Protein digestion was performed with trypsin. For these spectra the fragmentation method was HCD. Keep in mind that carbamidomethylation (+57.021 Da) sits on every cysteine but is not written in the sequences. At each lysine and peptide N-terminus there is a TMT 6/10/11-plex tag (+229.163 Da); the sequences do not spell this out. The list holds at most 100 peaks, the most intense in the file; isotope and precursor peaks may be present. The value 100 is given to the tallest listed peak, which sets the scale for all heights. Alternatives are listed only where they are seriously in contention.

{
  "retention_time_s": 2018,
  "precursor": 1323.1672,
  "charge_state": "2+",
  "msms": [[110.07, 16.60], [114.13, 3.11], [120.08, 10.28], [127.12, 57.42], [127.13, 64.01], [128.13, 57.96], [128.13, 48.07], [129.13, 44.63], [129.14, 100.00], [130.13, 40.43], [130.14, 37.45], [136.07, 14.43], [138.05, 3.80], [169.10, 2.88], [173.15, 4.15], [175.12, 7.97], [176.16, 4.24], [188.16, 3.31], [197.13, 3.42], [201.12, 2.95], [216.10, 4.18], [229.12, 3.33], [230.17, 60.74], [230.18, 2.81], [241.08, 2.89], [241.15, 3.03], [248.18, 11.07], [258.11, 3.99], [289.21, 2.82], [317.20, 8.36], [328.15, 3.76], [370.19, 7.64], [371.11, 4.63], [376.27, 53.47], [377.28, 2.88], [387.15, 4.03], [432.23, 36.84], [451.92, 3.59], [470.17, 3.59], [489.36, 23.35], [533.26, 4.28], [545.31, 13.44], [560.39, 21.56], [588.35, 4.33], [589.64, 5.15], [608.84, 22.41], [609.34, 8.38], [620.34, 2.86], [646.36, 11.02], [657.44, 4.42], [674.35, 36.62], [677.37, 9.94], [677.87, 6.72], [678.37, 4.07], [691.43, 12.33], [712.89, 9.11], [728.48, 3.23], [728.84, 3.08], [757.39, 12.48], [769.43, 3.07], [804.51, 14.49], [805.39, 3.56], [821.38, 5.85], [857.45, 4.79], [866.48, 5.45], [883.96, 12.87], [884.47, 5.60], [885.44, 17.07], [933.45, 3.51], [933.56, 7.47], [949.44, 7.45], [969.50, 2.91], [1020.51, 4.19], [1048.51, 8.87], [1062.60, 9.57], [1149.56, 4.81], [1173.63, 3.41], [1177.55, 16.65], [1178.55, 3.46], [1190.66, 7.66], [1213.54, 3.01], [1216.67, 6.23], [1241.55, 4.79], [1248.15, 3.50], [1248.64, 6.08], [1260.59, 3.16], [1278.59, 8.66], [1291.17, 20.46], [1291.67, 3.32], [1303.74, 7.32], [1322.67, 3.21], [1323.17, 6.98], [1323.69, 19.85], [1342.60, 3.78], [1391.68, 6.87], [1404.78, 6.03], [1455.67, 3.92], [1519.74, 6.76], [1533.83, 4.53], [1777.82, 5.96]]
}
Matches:
1) SDLEM(ox)QYETLQEELMALK: firm
Chemical formula: C109[13C]8H191N23[15N]2O39S2
Precursor mass error: -6.9 ppm
Intensity explained: 76%
Measured neutral mass: 2644.320 Da
Fragment annotation: 376.27 [y1]; 489.36 [y2]; 560.39 [y3]; 691.43 [y4]; 804.51 [y5]; 933.56 [y6]; 1062.60 [y7]; 1190.66 [y8]; 1303.74 [y9]; 1404.78 [y10]; 1533.83 [y11]; 317.20 [b1]; 432.23 [b2]; 545.31 [b3]; 674.35 [b4]; 821.38 [b5]; 949.44 [b6]; 1241.55 [b8]; 1342.60 [b9]; 1455.67 [b10]; 1173.63 [y8-NH3]; 757.39 [b5-CH4SO]; 885.44 [b6-CH4SO]; 1048.51 [b7-CH4SO]; 1177.55 [b8-CH4SO]; 1278.59 [b9-CH4SO]; 1391.68 [b10-CH4SO]; 1519.74 [b11-CH4SO]; 1777.82 [b13-CH4SO]; 289.21 [a1]; 646.36 [a4]; 1213.54 [a8]; 1291.17 [precursor-CH4SO(2+)]; 1323.17 [precursor(2+)]; 387.15 [QEE internal]; 136.07 [immonium Y]; 230.17 [whole tag]; 127.12 [reporter ion]; 127.13 [reporter ion]; 128.13 [reporter ion]; 128.13 [reporter ion]; 129.13 [reporter ion]; 129.14 [reporter ion]; 130.13 [reporter ion]; 130.14 [reporter ion]; 377.28 [y1 13C]; 1178.55 [b8-CH4SO 13C]; 1291.67 [precursor-CH4SO(2+) 13C]